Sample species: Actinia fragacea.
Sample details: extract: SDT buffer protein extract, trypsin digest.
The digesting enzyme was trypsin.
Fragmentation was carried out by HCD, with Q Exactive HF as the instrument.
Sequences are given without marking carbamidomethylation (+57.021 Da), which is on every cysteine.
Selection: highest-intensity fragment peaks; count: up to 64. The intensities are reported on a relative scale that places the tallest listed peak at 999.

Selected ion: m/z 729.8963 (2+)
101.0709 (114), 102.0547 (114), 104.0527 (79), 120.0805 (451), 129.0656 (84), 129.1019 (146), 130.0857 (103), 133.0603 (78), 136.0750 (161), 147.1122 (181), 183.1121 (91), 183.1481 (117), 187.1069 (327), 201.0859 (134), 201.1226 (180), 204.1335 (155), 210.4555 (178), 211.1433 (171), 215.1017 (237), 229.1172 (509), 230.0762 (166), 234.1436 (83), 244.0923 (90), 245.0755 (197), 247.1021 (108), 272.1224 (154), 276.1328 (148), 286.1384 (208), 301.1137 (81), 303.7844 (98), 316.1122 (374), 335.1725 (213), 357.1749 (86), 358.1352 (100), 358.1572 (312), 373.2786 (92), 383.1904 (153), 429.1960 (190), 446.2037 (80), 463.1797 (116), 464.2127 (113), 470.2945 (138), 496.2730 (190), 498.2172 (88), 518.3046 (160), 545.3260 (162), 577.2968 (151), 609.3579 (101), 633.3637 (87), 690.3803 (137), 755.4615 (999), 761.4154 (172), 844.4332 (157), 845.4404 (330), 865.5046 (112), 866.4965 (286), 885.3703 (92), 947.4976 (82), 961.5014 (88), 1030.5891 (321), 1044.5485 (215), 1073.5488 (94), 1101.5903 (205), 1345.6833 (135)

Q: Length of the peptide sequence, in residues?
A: 13 residues in total.

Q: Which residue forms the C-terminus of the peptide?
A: K (lysine).

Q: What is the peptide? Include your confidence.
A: IDEAFQPLGDLIK, probability 99%

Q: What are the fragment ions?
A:
101.07,imm(Q)
102.05,imm(E)
120.08,imm(F)
129.10,y1-H2O
130.09,y1-NH3
147.11,y1
201.12,a2
229.12,b2
286.14,int. LGD
316.11,int. DEA
358.16,b3
373.28,y3
383.19,int. PLGD
429.20,b4
463.18,int. DEAF
470.29,y4-H2O
496.27,int. PLGDL
545.33,y5
609.36,int. PLGDLI
755.46,y7
865.50,y8-H2O
866.50,y8-NH3
1030.59,y9
1345.68,y12